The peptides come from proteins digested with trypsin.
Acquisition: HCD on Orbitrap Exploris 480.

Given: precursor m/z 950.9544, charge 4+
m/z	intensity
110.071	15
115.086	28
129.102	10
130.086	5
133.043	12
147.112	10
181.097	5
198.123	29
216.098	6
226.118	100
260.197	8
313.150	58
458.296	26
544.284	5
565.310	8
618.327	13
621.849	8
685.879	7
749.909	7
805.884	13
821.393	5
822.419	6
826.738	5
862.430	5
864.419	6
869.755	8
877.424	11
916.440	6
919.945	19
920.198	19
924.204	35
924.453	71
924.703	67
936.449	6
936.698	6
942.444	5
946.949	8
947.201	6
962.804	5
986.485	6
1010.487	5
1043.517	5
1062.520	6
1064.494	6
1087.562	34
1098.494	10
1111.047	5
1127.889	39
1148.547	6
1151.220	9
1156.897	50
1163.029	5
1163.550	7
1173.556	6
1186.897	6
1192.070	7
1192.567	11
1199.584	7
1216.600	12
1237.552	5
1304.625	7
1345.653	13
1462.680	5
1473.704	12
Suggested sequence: no reliable match
Observed mass: 3799.788 Da